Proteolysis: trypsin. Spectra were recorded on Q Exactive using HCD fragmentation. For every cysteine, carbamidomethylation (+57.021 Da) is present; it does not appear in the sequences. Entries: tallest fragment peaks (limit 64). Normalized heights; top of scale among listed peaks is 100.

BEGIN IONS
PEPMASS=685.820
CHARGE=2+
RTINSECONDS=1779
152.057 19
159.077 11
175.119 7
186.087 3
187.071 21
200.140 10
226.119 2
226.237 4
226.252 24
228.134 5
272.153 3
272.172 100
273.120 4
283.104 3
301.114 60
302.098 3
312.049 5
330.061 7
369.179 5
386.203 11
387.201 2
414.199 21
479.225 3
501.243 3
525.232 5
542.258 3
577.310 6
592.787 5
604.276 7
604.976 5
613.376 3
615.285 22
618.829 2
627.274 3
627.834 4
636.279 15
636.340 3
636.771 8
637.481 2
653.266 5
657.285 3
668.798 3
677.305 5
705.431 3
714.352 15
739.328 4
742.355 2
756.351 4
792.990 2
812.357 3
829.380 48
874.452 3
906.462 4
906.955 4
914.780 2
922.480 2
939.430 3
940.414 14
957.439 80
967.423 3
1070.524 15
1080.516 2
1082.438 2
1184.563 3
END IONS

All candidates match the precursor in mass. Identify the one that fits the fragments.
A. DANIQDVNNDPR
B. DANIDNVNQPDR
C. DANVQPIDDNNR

A fits best. Matching b and y ions: 18 for A, 10 for B and 6 for C.

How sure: 99%
Matched peaks:
159.08	a2
175.12	y1
186.09	int(AN)
187.07	b2
200.14	int(NI-CO)
228.13	int(NI)
272.17	y2
273.12	a3
283.10	b3-H2O
301.11	b3
386.20	a4
387.20	y3
414.20	b4
479.23	y8++
501.24	y4
525.23	b5-NH3
542.26	b5
592.79	y10++
615.29	y5
657.29	b6
677.31	precursor-NH3++
714.35	y6
739.33	b7-NH3
756.35	b7
812.36	y7-NH3
829.38	y7
939.43	y8-H2O
940.41	y8-NH3
957.44	y8
1070.52	y9
1082.44	b10-NH3
1184.56	y10